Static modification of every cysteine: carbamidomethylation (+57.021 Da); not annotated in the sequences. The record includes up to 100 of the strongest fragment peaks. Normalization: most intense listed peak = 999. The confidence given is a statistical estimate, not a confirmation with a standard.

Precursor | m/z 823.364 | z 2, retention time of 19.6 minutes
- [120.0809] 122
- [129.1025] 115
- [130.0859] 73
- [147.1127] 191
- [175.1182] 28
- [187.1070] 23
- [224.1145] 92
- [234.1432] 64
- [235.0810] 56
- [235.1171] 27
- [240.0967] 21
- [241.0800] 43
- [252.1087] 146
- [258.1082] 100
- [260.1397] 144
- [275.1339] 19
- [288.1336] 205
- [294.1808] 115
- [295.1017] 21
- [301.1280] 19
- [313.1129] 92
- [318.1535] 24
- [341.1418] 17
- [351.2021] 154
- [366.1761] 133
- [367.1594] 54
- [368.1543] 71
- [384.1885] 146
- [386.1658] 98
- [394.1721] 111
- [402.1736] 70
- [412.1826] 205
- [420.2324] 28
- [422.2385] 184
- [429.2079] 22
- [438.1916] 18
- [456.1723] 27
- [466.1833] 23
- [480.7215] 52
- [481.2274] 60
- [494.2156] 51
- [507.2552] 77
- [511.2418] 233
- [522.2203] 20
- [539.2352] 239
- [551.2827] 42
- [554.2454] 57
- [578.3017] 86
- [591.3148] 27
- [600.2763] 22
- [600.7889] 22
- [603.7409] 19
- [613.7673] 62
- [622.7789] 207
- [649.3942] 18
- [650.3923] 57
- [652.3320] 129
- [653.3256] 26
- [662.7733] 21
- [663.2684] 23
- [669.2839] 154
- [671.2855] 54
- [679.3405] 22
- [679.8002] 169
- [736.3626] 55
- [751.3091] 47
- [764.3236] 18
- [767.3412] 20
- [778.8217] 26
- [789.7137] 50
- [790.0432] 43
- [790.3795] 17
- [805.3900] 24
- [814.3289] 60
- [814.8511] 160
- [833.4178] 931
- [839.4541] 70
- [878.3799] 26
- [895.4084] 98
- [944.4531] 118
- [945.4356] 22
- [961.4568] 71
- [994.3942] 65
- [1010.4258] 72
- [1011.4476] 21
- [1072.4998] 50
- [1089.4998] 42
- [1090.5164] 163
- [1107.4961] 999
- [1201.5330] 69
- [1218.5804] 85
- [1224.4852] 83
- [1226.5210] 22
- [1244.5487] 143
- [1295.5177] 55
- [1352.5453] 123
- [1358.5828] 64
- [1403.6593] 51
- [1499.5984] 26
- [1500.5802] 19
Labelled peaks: y1 147.1127, y2 294.1808, y3 351.2021, y4 422.2385, y5 551.2827, y6 652.3320, y7^2+ 384.1885, y8 895.4084, y9 1010.4258, y10 1107.4961, y10^2+ 554.2454, y11 1244.5487, y11^2+ 622.7789, y12 1358.5828, y12^2+ 679.8002, b2 288.1336, b3 402.1736, b4 539.2352, b6 751.3091, b8 994.3942, b10 1224.4852, b11 1295.5177, b12 1352.5453, b13 1499.5984, y1-H2O 129.1025, y1-NH3 130.0859, y8-NH3 878.3799, y10-H2O 1089.4998, y11-H2O 1226.5210, y11-H2O^2+ 613.7673, y12-NH3^2+ 671.2855, y13-NH3^2+ 764.3236, b10-H2O^2+ 603.7409, a2 260.1397, a4 511.2418, precursor-NH3^2+ 814.8511, NH-CO internal 224.1145, HP internal 235.1171, EAG-H2O internal 240.0967, NH internal 252.1087, EAG internal 258.1082, WN internal 301.1280, PDQ internal 341.1418, PDQD internal 456.1723, imm F 120.0809
Proposed peptides:
* TWNHPDQDTEAGFK (0.99)
Mods: none; Formula: C72H100N20O25; Matched intensity: 58%; Bonds covered: 12 of 13

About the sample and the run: In terms of species, the sample is from Homo sapiens. Experimental condition: run type: fraction series; strain: Hep3B; material: cells; health: hepatocellular carcinoma; method: Q Exactive, data-dependent LC-MS/MS; fraction: fraction 20. Fragmentation was carried out by HCD.